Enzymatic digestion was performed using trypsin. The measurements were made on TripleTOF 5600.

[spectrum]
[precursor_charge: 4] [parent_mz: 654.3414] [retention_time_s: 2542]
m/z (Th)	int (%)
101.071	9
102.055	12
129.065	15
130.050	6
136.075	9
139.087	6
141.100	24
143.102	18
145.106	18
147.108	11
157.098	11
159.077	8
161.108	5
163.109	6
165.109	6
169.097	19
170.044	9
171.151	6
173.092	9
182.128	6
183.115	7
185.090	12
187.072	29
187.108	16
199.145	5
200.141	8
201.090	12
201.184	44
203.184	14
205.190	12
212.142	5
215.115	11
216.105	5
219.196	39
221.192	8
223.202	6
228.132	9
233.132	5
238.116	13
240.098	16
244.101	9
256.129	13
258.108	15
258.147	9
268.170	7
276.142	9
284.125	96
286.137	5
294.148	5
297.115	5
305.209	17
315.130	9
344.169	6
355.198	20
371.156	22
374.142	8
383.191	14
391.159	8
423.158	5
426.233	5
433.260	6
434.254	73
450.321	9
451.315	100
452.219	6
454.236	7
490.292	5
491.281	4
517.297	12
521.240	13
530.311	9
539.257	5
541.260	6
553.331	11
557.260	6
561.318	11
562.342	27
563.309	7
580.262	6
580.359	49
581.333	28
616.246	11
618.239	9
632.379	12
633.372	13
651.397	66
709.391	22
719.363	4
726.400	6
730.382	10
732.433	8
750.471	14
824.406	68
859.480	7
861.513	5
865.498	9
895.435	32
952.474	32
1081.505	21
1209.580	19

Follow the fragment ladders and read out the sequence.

The precursor is at m/z 654.3414, its charge is 4+, and its neutral mass is 2613.336 Da.

Reading the y ions from the C-terminus, with water plus a proton (19.018) as the start:
y1 451.315: +432.297 = K(+304.21)
y2 580.359: +129.044 = E
y3 651.397: +71.038 = A
y4 750.471: +99.074 = V
y5 865.498: +115.027 = D
From the end of the y ladder to the whole peptide (MH+): 1748.85 = a gap that this step does not resolve

b series read N-terminus first; origin at a proton (1.007):
b1 434.254: +433.247 = E with the terminal +304.21
b2 581.333: +147.079 = F
b3 709.391: +128.058 = Q
b4 824.406: +115.015 = D
b5 895.435: +71.029 = A
b6 952.474: +57.039 = G
b7 1081.505: +129.031 = E
b8 1209.580: +128.075 = Q

Between the cleavages of b 1209.580 and y 865.498, by the precursor mass: 540.27 = a gap that this step does not resolve

Partial sequence: [iTRAQ8plex]-EFQDAGEQ[gap 540.27]DVAEK[iTRAQ8plex].

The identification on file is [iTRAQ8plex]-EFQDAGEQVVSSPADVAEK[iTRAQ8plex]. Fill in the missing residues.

VVSSPA accounts for the 540.27 gap (calc. 540.291).
Its calculated mass is 2613.338 Da, and the precursor gives 2613.336.

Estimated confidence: 0.99
Identified fragments:
101.071: Imm-Q
102.055: Imm-E
240.098: internal-AGE-H2O
256.129: internal-SPA
258.108: internal-AGE
284.125: internal-PAD
315.130: internal-QDA
371.156: internal-SPAD
383.191: internal-PADV
391.159: internal-FQD
434.254: b1
451.315: y1
517.297: y7++
553.331: a2
562.342: y2-H2O
563.309: b2-H2O
580.359: y2
581.333: b2
651.397: y3
709.391: b3
750.471: y4
824.406: b4
865.498: y5
895.435: b5
952.474: b6
1081.505: b7
1209.580: b8